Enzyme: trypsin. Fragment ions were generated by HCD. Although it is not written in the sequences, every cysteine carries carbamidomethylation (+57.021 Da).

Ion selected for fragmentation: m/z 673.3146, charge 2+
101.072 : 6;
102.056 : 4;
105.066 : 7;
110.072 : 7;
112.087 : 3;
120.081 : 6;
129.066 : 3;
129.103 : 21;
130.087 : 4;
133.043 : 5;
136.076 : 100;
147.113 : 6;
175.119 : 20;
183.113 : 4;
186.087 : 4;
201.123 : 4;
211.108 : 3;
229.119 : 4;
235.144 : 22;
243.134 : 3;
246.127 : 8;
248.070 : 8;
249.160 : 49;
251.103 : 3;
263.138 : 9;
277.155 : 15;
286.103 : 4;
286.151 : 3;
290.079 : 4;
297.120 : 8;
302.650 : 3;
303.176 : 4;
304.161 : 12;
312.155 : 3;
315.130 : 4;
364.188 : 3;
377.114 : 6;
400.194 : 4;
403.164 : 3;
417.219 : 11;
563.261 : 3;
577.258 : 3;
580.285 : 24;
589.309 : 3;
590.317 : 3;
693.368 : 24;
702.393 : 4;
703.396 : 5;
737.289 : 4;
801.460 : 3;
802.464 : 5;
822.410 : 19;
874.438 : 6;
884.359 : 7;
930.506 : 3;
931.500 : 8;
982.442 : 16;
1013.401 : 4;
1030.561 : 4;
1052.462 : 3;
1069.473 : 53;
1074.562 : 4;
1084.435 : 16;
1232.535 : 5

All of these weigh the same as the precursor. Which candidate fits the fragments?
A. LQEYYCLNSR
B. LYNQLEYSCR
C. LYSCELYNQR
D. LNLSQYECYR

Chosen: C (LYSCELYNQR). Compare the matched b and y ions: 2 for A, 4 for B, 11 for C and 2 for D.

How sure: 99%
Labelled peaks: 101.072 [Imm-Q], 102.056 [Imm-E], 112.087 [Imm-R-NH3], 133.043 [Imm-C(cam)], 136.076 [Imm-Y], 175.119 [y1], 243.134 [int(EL)], 248.070 [int(SC)], 249.160 [a2], 251.103 [int(YS)], 277.155 [b2], 286.151 [y2-NH3], 290.079 [int(CE)], 303.176 [y2], 364.188 [b3], 377.114 [int(SCE)], 400.194 [y3-NH3], 403.164 [int(CEL)], 417.219 [y3], 563.261 [y4-NH3], 580.285 [y4], 693.368 [y5], 822.410 [y6], 982.442 [y7], 1069.473 [y8], 1232.535 [y9]
Likely also present: YVAEFCTGDER (2+, m/z 673.79): 263.138 [b2], 304.161 [y2], 577.258 [y5], 737.289 [y6], 884.359 [y7], 1013.401 [y8], 1084.435 [y9]